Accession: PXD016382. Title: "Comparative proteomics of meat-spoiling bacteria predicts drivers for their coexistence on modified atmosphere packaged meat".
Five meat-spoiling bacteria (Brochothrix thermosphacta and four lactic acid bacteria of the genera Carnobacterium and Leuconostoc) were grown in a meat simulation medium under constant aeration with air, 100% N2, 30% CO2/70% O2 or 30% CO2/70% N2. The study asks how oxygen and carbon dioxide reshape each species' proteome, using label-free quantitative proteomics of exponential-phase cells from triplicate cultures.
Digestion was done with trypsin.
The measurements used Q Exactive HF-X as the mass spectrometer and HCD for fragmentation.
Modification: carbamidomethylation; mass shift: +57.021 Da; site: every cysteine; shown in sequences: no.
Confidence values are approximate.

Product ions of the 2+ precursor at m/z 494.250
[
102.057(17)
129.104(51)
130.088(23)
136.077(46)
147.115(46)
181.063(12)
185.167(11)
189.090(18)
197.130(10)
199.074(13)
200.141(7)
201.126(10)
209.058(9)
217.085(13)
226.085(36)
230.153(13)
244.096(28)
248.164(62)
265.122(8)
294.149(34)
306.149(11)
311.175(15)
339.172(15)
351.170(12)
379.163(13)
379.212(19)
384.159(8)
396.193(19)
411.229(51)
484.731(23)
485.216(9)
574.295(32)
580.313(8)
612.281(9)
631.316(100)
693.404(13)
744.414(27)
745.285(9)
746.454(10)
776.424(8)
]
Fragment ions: [(102.057, "a1"), (129.104, "y1-H2O"), (130.088, "y1-NH3"), (136.077, "imm. Y"), (147.115, "y1"), (226.085, "b2-H2O"), (230.153, "y2-H2O"), (244.096, "b2"), (248.164, "y2"), (265.122, "int. YT"), (339.172, "b3-H2O"), (384.159, "int. GYY"), (396.193, "b4-H2O"), (411.229, "y3"), (574.295, "y4"), (631.316, "y5")]
Match: ENLGYYTK, probability 99%
Modifications: none; Calculated monoisotopic mass: 986.4709 Da; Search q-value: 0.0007; From protein: Phosphopentomutase (deoB, A0A4R9CID2); Residues: 65-72; Organism: Carnobacterium divergens; Observed mass: 986.485 Da; Stretches of unproven order: E1-N2